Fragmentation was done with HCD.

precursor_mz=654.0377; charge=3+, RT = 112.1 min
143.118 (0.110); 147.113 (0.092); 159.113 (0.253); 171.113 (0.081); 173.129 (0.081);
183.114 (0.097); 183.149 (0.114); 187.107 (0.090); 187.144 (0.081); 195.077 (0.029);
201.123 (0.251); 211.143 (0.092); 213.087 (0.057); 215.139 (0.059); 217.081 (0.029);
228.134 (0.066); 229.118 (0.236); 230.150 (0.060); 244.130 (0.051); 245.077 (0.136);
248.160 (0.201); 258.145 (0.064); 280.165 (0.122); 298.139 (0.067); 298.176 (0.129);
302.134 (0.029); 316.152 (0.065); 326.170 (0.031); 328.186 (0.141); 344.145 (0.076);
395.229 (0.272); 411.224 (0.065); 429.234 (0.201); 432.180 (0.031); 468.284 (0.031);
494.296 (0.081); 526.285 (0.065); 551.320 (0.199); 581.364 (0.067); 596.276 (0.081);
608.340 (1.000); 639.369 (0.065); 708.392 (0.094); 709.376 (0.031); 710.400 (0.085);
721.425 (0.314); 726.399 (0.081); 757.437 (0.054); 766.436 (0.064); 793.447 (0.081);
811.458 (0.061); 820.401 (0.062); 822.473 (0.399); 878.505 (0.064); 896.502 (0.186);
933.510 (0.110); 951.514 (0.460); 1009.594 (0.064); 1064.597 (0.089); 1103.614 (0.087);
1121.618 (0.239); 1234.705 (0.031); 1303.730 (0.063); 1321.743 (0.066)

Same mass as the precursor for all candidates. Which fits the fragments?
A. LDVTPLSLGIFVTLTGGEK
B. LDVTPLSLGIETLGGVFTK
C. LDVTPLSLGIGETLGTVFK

B, sequence LDVTPLSLGIETLGGVFTK.

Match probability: 99%
Peak annotations: 608.340 y6; 951.514 y9; 822.473 y8; 721.425 y7; 395.229 y3; 201.123 a2; 1121.618 y11; 229.118 b2; 248.160 y2; 429.234 b4; 551.320 y5; 896.502 b9; 328.186 b3; 298.176 VTP internal; 280.165 VTP-H2O internal; 183.149 PL-CO internal; 933.510 y9-H2O; 143.118 LG-CO internal; 708.392 b7-H2O; 211.143 PL internal; 147.113 y1; 1064.597 y10; 1103.614 y11-H2O; 494.296 y4; 187.144 TL-CO internal; 726.399 b7; 171.113 LG internal; 581.364 PLSLGI internal; 298.139 DVT-H2O internal; 228.134 LGG internal; 1321.743 y13; 411.224 b4-H2O; 639.369 b6; 526.285 b5; 316.152 DVT internal; 258.145 SLG internal; 766.436 y15++; 1009.594 b10; 878.505 b9-H2O; 1303.730 y13-H2O; 230.150 y2-H2O; 215.139 TL internal; 757.437 y15-H2O++; 1234.705 y12; 468.284 PLSLG internal